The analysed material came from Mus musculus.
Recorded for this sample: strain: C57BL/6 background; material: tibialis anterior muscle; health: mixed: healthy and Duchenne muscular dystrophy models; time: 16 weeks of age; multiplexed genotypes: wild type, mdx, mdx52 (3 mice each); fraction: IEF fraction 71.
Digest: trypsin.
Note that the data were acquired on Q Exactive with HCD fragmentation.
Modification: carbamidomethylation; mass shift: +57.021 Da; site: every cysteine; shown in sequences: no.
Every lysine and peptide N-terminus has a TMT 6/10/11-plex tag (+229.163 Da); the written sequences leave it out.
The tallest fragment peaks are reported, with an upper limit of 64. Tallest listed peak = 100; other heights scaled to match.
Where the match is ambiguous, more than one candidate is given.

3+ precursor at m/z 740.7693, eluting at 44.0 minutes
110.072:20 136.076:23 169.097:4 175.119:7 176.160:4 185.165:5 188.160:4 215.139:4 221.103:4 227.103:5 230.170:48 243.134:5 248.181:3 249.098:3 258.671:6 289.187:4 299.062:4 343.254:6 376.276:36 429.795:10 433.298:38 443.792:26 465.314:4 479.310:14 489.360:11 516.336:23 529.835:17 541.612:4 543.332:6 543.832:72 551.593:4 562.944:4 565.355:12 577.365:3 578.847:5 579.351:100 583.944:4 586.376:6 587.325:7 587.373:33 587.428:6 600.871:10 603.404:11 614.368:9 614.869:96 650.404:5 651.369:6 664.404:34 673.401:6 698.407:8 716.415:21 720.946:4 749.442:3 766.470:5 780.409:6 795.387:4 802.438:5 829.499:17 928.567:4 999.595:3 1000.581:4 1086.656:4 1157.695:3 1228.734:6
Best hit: KIGEAEAAVIEAM[Oxidation]GK [confident]
Modified residues: oxidation on M13
Explained intensity: 69%
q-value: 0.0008
Stretches of unproven order: I2-E4, A12-M13
Matched peaks: 215.139 (int. IE-CO), 230.170 (whole tag), 243.134 (int. IE), 376.276 (y(1)+), 433.298 (y(2)+), 443.792 (b(4)++), 479.310 (b(5)++), 516.336 (y(3)-CH4SO+), 543.832 (b(6)++), 579.351 (b(7)++), 587.373 (y(4)-CH4SO+), 587.428 (b(1)+), 614.869 (b(8)++), 651.369 (y(4)+), 664.404 (b(9)++), 716.415 (y(5)-CH4SO+), 720.946 (b(10)++), 780.409 (y(5)+), 829.499 (y(6)-CH4SO+), 928.567 (y(7)-CH4SO+), 1086.656 (b(6)+), 1157.695 (b(7)+), 1228.734 (b(8)+)